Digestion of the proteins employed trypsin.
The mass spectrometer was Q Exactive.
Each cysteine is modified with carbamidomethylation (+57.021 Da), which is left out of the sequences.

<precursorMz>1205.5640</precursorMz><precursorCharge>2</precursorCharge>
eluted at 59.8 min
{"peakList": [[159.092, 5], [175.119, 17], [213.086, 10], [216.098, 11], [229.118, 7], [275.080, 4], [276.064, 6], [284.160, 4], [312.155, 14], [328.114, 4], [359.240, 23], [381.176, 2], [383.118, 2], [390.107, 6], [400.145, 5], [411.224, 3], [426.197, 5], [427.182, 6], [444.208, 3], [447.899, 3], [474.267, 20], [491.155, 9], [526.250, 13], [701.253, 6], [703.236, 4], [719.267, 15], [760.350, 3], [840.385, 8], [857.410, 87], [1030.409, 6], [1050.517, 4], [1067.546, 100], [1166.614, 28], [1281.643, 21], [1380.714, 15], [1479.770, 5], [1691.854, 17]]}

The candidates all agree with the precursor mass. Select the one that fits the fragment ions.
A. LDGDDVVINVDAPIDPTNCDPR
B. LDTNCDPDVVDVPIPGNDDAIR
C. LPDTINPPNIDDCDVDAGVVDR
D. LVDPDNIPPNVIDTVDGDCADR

B, that is, LDTNCDPDVVDVPIPGNDDAIR.

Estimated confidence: 0.99
Annotation:
y1	175.119
internal DP	213.086
internal TN	216.098
b2	229.118
internal NC	275.080
internal CD	276.064
b3-H2O	312.155
internal DPD	328.114
y3	359.240
internal NCD	390.107
internal PDVV	411.224
b4-H2O	426.197
b4-NH3	427.182
b4	444.208
y4	474.267
internal DTNC	491.155
internal PDVVD	526.250
b6-H2O	701.253
b6	719.267
y7	760.350
y8-NH3	840.385
y8	857.410
b9	1030.409
y10-NH3	1050.517
y10	1067.546
y11	1166.614
y12	1281.643
y13	1380.714
y14	1479.770
y16	1691.854